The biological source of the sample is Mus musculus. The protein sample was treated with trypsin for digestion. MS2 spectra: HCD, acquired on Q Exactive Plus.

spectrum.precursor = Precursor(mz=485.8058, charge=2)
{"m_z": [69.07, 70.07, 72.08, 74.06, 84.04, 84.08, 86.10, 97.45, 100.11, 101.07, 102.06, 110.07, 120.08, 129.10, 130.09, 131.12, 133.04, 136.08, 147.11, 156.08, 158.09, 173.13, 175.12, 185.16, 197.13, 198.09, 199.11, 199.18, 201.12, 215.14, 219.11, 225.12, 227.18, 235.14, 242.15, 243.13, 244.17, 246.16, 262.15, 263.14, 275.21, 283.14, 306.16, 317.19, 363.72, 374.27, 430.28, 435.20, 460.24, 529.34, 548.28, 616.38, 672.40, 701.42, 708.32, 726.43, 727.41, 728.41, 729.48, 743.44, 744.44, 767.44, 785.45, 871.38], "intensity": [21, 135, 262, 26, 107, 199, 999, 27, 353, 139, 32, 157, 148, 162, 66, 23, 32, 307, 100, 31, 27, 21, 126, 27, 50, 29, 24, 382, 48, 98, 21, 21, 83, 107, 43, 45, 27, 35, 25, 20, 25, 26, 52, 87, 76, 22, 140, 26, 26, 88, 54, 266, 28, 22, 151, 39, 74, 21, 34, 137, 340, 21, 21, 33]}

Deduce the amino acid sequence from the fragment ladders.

At charge 2+, a precursor m/z of 485.8058 gives a neutral mass of 969.597 Da.

We read the y series from the C-terminus, starting from water plus a proton (19.018):
y1 175.12: +156.10 = R
y2 246.16: +71.04 = A
y3 317.19: +71.03 = A
y4 430.28: +113.09 = L/I
y5 529.34: +99.06 = V
y6 616.38: +87.04 = S
y7 744.44: +128.06 = Q
From the final y ion to the full peptide (MH+): 226.16 = perhaps L/I + L/I

Partial sequence: [gap 226.16]QSVLAAR. I and L are not distinguished.

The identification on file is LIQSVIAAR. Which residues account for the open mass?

The gap of 226.16 is LI, calculated 226.168.
Peptide mass: 969.597 Da (calculated).

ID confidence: 99%
Peaks accounted for: 86.10 imm L/I; 199.18 a2; 744.44 y7; 616.38 y6; 72.08 imm V; 430.28 y4; 101.07 imm Q; 175.12 y1; 84.04 imm Q-NH3; 529.34 y5; 317.19 y3; 227.18 b2; 363.72 y7-H2O 2+; 727.41 y7-NH3; 242.15 internal IQ; 726.43 y7-H2O; 246.16 y2; 158.09 y1-NH3
Probable co-eluting peptide: VYC(+57.02)LEMR (2+, m/z 485.73): 263.14 b2; 306.16 y2; 435.20 y3; 548.28 y4; 708.32 y5; 871.38 y6